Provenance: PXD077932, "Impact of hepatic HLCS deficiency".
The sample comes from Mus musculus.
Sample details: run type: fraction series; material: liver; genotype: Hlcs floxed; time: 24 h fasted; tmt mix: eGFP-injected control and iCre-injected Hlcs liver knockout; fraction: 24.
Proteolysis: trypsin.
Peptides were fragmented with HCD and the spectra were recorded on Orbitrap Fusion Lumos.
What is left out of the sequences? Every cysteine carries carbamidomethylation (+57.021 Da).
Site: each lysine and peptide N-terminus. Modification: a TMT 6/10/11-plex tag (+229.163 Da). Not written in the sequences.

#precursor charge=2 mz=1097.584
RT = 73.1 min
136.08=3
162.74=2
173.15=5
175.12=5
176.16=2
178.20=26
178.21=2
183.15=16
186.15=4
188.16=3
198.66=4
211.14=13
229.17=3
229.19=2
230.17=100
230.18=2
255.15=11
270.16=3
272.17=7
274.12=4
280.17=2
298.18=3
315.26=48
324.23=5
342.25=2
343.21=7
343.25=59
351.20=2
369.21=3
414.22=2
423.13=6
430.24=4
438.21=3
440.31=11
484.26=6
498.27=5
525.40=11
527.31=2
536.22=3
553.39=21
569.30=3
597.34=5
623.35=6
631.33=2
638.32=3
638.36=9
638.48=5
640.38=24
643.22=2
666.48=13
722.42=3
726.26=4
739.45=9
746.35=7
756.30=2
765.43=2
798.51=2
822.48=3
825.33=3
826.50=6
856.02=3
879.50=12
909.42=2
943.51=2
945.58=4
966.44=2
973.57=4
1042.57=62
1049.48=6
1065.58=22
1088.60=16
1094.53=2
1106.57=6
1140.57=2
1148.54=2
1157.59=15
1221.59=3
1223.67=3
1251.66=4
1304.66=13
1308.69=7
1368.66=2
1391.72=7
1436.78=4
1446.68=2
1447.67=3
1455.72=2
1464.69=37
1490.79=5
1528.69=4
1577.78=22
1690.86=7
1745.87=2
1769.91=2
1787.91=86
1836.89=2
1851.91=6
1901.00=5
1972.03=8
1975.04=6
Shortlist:
#1 LPIICFDYGM(ox)VPISAPR (near certain)
PTMs: oxidation on M10
Molecular formula: C98[13C]4H161N22[15N]O26S2
Calculated monoisotopic mass: 2193.1529 Da
Intensity explained: 79%
Protein: Murinoglobulin-1 (Mug1, P28665)
Stretches of unproven order: P12-I13
Marked peaks: 230.17 [cleaved tag] | 1787.91 [y16-CH4SO] | 1042.57 [y10-CH4SO] | 343.25 [b1] | 315.26 [a1] | 1464.69 [y13-CH4SO] | 640.38 [y6] | 1065.58 [precursor-CH4SO 2+] | 1577.78 [y14-CH4SO] | 553.39 [b3] | 1088.60 [b7] | 1157.59 [y11-CH4SO] | 666.48 [b4] | 1304.66 [y12-CH4SO] | 879.50 [y9-CH4SO] | 255.15 [y2-NH3] | 440.31 [b2] | 525.40 [a3] | 739.45 [y7] | 1391.72 [b10-CH4SO] | 272.17 [y2] | 343.21 [y3] | 1690.86 [y15-CH4SO] | 1308.69 [b9] | 746.35 [int PIICFD] | 623.35 [y6-NH3] | 1106.57 [y10] | 1851.91 [y16] | 826.50 [b5] | 484.26 [int PIIC] | 423.13 [int CFD] | 638.48 [a4] | 324.23 [int PII] | 1490.79 [b11-CH4SO] | 175.12 [y1] | 430.24 [y4] | 1251.66 [b8] | 973.57 [b6] | 1528.69 [y13] | 945.58 [a6] | 1223.67 [a8] | 136.08 [Imm-Y] | 298.18 [int PIS] | 1221.59 [y11] | 822.48 [y8-CH4SO] | 536.22 [int ICFD] | 722.42 [y7-NH3] | 369.21 [int PISA] | 1368.66 [y12] | 1455.72 [b10] | 631.33 [int PIICF] | 798.51 [a5] | 943.51 [y9] | 280.17 [int PIS-H2O]